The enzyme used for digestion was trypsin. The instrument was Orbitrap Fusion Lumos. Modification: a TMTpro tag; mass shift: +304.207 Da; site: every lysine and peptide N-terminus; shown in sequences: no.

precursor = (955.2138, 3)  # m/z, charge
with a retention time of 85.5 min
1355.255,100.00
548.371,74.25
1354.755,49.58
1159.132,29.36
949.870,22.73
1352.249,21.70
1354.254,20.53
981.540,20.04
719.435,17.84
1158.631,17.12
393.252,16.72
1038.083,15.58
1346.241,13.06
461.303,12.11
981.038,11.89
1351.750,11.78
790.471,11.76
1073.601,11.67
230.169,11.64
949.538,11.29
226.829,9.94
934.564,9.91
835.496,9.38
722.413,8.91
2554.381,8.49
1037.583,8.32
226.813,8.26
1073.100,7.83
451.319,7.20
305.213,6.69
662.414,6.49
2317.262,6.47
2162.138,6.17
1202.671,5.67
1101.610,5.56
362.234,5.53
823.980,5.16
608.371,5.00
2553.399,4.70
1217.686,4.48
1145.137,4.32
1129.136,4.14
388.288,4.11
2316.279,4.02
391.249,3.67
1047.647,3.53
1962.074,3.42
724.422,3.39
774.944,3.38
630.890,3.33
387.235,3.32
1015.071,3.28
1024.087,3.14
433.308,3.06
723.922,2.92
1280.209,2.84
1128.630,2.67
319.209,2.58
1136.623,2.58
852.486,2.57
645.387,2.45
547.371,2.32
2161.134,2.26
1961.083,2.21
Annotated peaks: 305.213 intact tag, 362.234 b1, 433.308 a2, 451.319 y1, 461.303 b2, 548.371 y2, 608.371 b3, 630.890 b9++, 645.387 y3-NH3, 662.414 y3, 719.435 y4, 722.413 b4, 723.922 b11++, 724.422 b11++ 13C, 790.471 y5, 823.980 b13++, 835.496 b5, 852.486 b14++, 934.564 b6, 949.538 precursor-NH3+++, 949.870 precursor-NH3+++ 13C, 981.038 b16++, 981.540 b16++ 13C, 1015.071 y17++, 1037.583 b17++, 1038.083 b17++ 13C, 1047.647 b7, 1073.100 b18++, 1073.601 b18++ 13C, 1101.610 b19++, 1128.630 y19++, 1129.136 y19++ 13C, 1158.631 b20++, 1159.132 b20++ 13C, 1217.686 y9, 1961.083 b16, 1962.074 b16 13C
Call: GVFNLVLGRGETVGQELAGNPK - 99%
Mods: only the fixed ones; Elemental formula: C115[13C]14H213N31[15N]4O37; Calculated mass: 2862.6213 Da; Mass error: -0.6 ppm; Share of listed intensity explained: 53%; Backbone bonds with an ion: 17 of 21; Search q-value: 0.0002; Order not shown by the fragments: G8-R9, G10-E11, T12-V13, Q15-E16